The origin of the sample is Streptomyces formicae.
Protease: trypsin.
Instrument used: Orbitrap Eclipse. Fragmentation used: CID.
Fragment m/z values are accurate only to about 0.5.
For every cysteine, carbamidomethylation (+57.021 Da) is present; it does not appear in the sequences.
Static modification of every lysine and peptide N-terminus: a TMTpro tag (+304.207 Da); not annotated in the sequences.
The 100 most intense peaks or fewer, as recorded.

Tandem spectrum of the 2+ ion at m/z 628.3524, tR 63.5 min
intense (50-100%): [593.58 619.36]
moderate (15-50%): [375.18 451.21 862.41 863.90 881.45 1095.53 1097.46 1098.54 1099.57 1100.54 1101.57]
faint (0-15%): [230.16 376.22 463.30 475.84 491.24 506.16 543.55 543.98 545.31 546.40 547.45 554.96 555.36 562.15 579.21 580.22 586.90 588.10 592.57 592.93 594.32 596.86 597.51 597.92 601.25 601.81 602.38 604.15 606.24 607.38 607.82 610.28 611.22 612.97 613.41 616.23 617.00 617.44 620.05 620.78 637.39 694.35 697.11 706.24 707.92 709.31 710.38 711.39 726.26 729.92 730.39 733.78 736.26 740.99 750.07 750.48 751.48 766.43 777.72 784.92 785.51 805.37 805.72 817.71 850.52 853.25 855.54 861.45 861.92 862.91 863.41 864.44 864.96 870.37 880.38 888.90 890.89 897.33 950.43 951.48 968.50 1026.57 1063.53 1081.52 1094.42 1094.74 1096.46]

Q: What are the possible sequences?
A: {"ASVGFDSLR": "near certain"}

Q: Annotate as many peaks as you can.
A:
375.18 y3
463.30 b2
601.25 b4-18
637.39 y5
694.35 y6
766.43 b5
862.41 y8-18
880.38 y8
881.45 b6
950.43 b7-18
968.50 b7
1063.53 b8-18
1081.52 b8

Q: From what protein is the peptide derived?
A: Aspartokinase (KY5_4287, A0A291QCX7), residues 332 to 340.

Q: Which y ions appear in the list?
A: y3, y5, y6 and y8.

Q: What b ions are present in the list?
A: b2, b5, b6, b7 and b8.